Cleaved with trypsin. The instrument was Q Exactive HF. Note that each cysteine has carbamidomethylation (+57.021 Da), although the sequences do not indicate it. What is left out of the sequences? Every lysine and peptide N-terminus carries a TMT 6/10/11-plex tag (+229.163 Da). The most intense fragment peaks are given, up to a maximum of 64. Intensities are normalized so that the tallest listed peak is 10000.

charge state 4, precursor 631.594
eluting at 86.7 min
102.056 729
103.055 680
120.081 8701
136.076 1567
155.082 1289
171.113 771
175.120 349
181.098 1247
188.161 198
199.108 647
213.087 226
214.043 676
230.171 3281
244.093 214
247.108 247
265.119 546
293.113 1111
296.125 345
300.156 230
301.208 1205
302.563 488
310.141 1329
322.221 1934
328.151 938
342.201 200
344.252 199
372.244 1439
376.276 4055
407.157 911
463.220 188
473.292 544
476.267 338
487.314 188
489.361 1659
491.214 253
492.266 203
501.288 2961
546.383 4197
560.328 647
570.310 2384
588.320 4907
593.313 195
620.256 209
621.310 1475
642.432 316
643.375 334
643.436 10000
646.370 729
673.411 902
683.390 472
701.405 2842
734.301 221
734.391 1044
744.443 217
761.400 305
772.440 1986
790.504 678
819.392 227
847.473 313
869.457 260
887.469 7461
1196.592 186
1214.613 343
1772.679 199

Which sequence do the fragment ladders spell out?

The precursor, m/z 631.594 with charge state 4+, has neutral mass 2522.347 Da.

Here is the y series, read from the C-terminus and starting from water plus a proton (19.018):
y1 376.276: +357.258 = K(+229.16)
y2 489.361: +113.085 = L/I
y3 546.383: +57.022 = G
y4 643.436: +97.053 = P
y5 790.504: +147.068 = F
Remainder from the last y ion to MH+: 1732.85 = a gap, left open

With a proton (1.007) as the starting point, the b ladder from the N-terminus reads:
b1 301.208: +300.201 = A with the terminal +229.16
b2 372.244: +71.036 = A
b3 501.288: +129.044 = E
b4 588.320: +87.032 = S
b5 701.405: +113.085 = L/I
b6 772.440: +71.035 = A
b7 887.469: +115.029 = D
b ion 1214.613: +327.144 = a gap, left open

Given the precursor mass, the b ion at 1214.613 and the y ion at 790.504 break bonds that are 519.24 apart: a gap, left open

The steps fix AAESLAD<gap 327.144><gap 519.24>FPGLK, where a mass stands for residues that they leave open. Read L as L or I.

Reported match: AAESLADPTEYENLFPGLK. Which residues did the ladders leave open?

The gap of 327.144 is PTE, calculated 327.143.
The gap of 519.24 is YENL, calculated 519.233.
Peptide mass: 2522.331 Da (calculated).

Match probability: 0.99
Assigned peaks: Imm-E (102.056) | Imm-F (120.081) | Imm-Y (136.076) | internal PG (155.082) | internal GL (171.113) | internal PT-H2O (181.098) | internal PT (199.108) | internal DP (213.087) | cleaved tag (230.171) | internal EN (244.093) | internal EY-CO (265.119) | internal EY (293.113) | internal LAD (300.156) | b1 (301.208) | internal PTE-H2O (310.141) | y4^2 (322.221) | internal PTE (328.151) | a2 (344.252) | b2 (372.244) | y1 (376.276) | internal YEN (407.157) | a3 (473.292) | y2 (489.361) | internal PTEY (491.214) | b3 (501.288) | y3 (546.383) | a4 (560.328) | b4-H2O (570.310) | b4 (588.320) | internal PTEYE (620.256) | y4 (643.436) | y9-H2O^2 (646.370) | a5 (673.411) | b5-H2O (683.390) | b5 (701.405) | internal PTEYEN (734.301) | a6 (744.443) | b6 (772.440) | y5 (790.504) | b7-H2O (869.457) | b7 (887.469) | b10-H2O (1196.592) | b10 (1214.613)
Further peaks fit a co-eluting peptide: FDEILEASDGIMVAR (3+), giving y1 (175.120) | y4 (476.267) | b2 (492.266) | b3 (621.310) | b4 (734.391) | y7 (761.400) | b5 (847.473)